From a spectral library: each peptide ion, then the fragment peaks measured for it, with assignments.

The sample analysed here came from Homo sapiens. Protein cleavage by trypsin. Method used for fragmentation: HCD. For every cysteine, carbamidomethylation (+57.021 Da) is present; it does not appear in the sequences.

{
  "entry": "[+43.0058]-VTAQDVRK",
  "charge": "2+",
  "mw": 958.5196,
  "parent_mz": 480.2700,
  "mass_to_charge": [115.087, 817.454, 129.103, 143.082, 716.402, 645.367, 402.283, 674.385, 147.113, 226.119, 267.109, 175.119, 244.130, 249.098, 380.194, 201.124, 517.307, 505.299, 114.128, 136.076, 130.087, 187.144, 183.113, 297.156, 173.129, 228.135, 648.275, 274.188, 335.193, 454.972, 110.072, 362.182, 819.390, 733.377, 215.139, 745.334, 800.430, 187.108, 634.304, 488.210],
  "abundance": [100, 99, 82, 71, 68, 59, 54, 45, 42, 41, 41, 39, 37, 35, 31, 26, 23, 22, 22, 22, 21, 21, 20, 20, 20, 19, 19, 18, 18, 17, 17, 17, 15, 15, 14, 14, 14, 14, 14, 13],
  "label": ["a1", "y7", "y1-H2O", "b1", "y6", "y5", "y3", "", "y1", "b2-H2O", "", "", "b2", "", "", "", "y4", "", "", "", "y1-NH3", "", "", "b3-H2O", "", "", "", "", "", "", "", "", "", "", "", "", "y7-NH3", "", "", ""]
}
Match confidence: 99%

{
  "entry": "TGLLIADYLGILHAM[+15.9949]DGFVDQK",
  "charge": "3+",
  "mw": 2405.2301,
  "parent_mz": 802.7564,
  "mass_to_charge": [272.162, 385.247, 954.968, 275.173, 258.147, 159.078, 693.363, 199.182, 1011.508, 147.114, 390.201, 919.450, 120.082, 129.103, 357.251, 1163.523, 136.077, 922.971, 200.141, 284.199, 257.162, 227.140, 724.362, 228.135, 1276.606, 723.860, 227.177, 808.391, 367.236, 861.937, 1233.698, 130.087, 350.137, 1026.461, 780.904, 110.072, 1099.525, 340.225, 357.180, 260.198],
  "abundance": [100, 36, 30, 23, 19, 18, 17, 17, 17, 16, 16, 16, 16, 15, 14, 13, 13, 13, 12, 11, 11, 11, 10, 10, 10, 10, 10, 9, 9, 9, 8, 8, 8, 8, 8, 8, 7, 7, 7, 7],
  "label": ["b3", "b4", "y17²⁺", "y2", "y2-NH3", "b2", "y6", "int(LL-CO)", "y18²⁺", "y1", "y3", "y16²⁺", "immonium F", "y1-H2O", "a4", "y10", "immonium Y", "y17-CH4SO²⁺", "", "int(GLL)", "y2-H2O", "", "y13²⁺ 13C", "", "y11", "y13²⁺", "int(LL)", "y7", "b4-H2O", "y15²⁺", "", "y1-NH3", "int(ADY)", "y9", "", "immonium H", "y10-CH4SO", "", "", ""]
}
Match confidence: 99%

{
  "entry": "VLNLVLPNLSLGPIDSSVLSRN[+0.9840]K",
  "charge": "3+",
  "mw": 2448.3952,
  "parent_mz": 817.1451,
  "mass_to_charge": [327.205, 440.289, 185.166, 539.359, 212.104, 1006.524, 325.189, 1273.684, 1216.657, 213.161, 505.276, 652.445, 618.360, 228.136, 261.158, 891.496, 183.151, 394.212, 155.083, 608.834, 120.082, 507.296, 800.401, 1230.680, 899.490, 412.296, 245.079, 1173.654, 807.904, 412.221, 963.516, 341.221, 200.141, 1391.670, 426.274, 522.333, 635.418, 553.375, 511.362, 129.103],
  "abundance": [100, 72, 53, 50, 47, 47, 45, 44, 42, 36, 34, 33, 33, 33, 32, 32, 29, 27, 24, 24, 23, 23, 22, 22, 21, 20, 20, 19, 19, 18, 18, 18, 17, 17, 17, 17, 17, 16, 16, 15],
  "label": ["b3", "b4", "a2", "b5", "int(PN)", "y9", "int(LPN)", "y12", "y11", "b2", "y4", "b6", "y5", "int(LN)", "", "y8", "", "", "int(GP)", "y11²⁺", "", "", "", "", "y17²⁺", "a4", "", "", "", "int(PNLS)", "", "int(LNL)", "int(LN-CO)", "", "", "b5-NH3", "b6-NH3", "", "a5", "y1-H2O"]
}
Match confidence: 95%

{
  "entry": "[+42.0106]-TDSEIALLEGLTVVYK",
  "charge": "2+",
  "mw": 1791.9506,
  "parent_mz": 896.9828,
  "mass_to_charge": [1205.712, 475.167, 659.287, 1021.590, 1134.674, 457.156, 779.464, 908.504, 588.252, 346.123, 409.246, 1318.793, 259.091, 772.372, 641.273, 570.237, 439.148, 328.114, 147.112, 136.076, 310.176, 129.103, 241.084, 885.437, 722.436, 609.357, 754.367, 429.157, 408.162, 570.977, 924.921, 667.929, 437.620, 293.993, 151.188, 244.508, 648.028, 215.031, 165.637, 740.681],
  "abundance": [100, 85, 64, 64, 57, 50, 45, 43, 43, 28, 22, 22, 20, 17, 17, 15, 14, 14, 14, 13, 13, 12, 10, 10, 10, 9, 9, 9, 8, 8, 8, 8, 8, 8, 7, 7, 7, 7, 7, 7],
  "label": ["y11", "b4", "b6", "y9", "y10", "b4-H2O", "y7", "y8", "b5", "b3", "y3", "y12", "b2", "b7", "b6-H2O", "b5-H2O", "", "b3-H2O", "y1", "immonium Y", "y2", "y1-H2O", "b2-H2O", "", "y6", "y5", "b7-H2O", "", "", "", "", "", "", "", "", "", "", "", "", ""]
}
Match confidence: 99%

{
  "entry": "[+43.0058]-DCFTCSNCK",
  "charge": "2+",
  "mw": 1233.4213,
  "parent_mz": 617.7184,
  "mass_to_charge": [769.297, 120.081, 916.366, 668.249, 133.043, 319.071, 508.219, 672.368, 307.144, 280.111, 276.065, 201.124, 133.061, 891.424, 421.186, 229.118, 1005.503, 244.093, 176.067, 147.113, 159.040, 129.103, 375.131, 286.140, 329.124, 409.155, 651.225, 308.106, 315.040, 131.045, 752.272, 228.061, 898.353, 273.029, 404.161, 496.993, 491.192, 248.070, 249.124, 801.406],
  "abundance": [100, 61, 49, 49, 48, 47, 43, 40, 34, 29, 28, 28, 24, 21, 20, 19, 19, 16, 16, 15, 14, 14, 12, 12, 11, 9, 9, 9, 9, 9, 9, 9, 8, 8, 8, 8, 8, 8, 8, 8],
  "label": ["y6", "immonium F", "y7", "y5", "immonium C(cam)", "b2", "y4", "", "y2", "int(CF-CO)", "", "", "", "", "y3", "", "", "", "", "y1", "b1", "y1-H2O", "", "", "", "int(CFT)", "y5-NH3", "int(CF)", "", "a1", "y6-NH3", "", "y7-H2O", "", "y3-NH3", "", "y4-NH3", "int(CS)", "int(FT)", ""]
}
Match confidence: 99%